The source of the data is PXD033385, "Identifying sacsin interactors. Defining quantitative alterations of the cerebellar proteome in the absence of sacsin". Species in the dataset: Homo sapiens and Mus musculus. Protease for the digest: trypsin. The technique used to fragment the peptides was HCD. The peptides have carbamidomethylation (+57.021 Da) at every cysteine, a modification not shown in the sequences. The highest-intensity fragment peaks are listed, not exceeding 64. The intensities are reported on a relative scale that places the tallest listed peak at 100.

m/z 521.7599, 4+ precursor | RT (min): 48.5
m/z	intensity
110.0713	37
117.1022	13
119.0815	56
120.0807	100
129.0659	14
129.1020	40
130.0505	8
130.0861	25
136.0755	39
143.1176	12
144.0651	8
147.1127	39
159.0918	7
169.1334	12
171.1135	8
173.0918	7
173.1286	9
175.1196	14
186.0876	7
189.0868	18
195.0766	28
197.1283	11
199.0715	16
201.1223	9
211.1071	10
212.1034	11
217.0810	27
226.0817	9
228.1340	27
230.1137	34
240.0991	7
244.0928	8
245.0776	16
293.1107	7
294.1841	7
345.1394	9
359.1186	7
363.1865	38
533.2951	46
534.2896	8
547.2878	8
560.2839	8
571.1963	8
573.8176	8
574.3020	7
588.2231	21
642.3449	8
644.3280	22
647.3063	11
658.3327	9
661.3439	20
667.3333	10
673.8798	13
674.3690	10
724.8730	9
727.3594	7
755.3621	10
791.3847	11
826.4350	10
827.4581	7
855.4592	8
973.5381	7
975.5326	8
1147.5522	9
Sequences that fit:
1. VQEQELKYEFEQGLSEK 99%
Modified residues: none
Molecular formula: C92H142N22O33
Monoisotopic mass: 2083.0110 Da
Precursor mass error: -0.2 ppm
Backbone bonds with an ion: 8 of 16
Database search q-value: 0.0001
From protein: MICOS complex subunit Mic60 (Immt, Q8CAQ8)
Precursor neutral mass: 2083.010 Da
Order not fixed by the main ion series: V1-Q2, E3-L6, Y8-E9, F10-E11, G13-L14, S15-E16
Matched peaks:
120.0807	imm(F)
533.2951	y5
129.1020	y1-H2O
147.1127	y1
136.0755	imm(Y)
363.1865	y3
228.1340	b2
130.0861	y1-NH3
644.3280	y6-NH3
661.3439	y6
791.3847	y13-H2O^2
211.1071	b2-NH3
1147.5522	b9
855.4592	b7
534.2896	int ELKY
727.3594	b6
827.4581	a7
173.0918	y3-H2O^2